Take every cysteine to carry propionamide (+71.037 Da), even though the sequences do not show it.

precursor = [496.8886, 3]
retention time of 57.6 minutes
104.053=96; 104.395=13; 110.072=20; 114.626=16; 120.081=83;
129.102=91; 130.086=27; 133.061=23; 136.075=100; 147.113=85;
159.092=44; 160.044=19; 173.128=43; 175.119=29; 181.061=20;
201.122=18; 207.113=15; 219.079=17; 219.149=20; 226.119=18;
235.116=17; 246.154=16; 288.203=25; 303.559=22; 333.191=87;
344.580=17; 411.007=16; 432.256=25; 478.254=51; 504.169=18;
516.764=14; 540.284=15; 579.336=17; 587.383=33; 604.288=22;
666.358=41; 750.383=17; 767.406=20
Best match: MDQEM[Oxidation]ATSFVWK
Posterior probability: 80%
Alternative assignments: M[Oxidation]DQEMATSFVWK 15%
The site of the modification is ambiguous.
Taxon: Bos taurus; Neutral mass: 1487.644 Da
Labelled peaks (top candidate): 147.113 [y1 +K] | 333.191 [y2 +W] | 432.256 [y3 +V] | 579.336 [y4 +F] | 666.358 [y5 +S] | 767.406 [y6 +T] | 504.169 [b4] | 129.102 [y1-H2O] | 130.086 [y1-NH3] | 750.383 [y6-NH3] | 219.079 [a2] | 104.053 [imm(M)] | 120.081 [imm(F)] | 159.092 [imm(W)]

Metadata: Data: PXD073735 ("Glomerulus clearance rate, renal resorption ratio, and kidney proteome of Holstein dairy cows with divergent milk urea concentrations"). Species of origin: Bos taurus. Sample details: strain: German Holstein; material: kidney cortex and medulla; medium: total mixed ration, 15% crude protein. The digestion used trypsin. Mass spectrometer used: Q Exactive HF.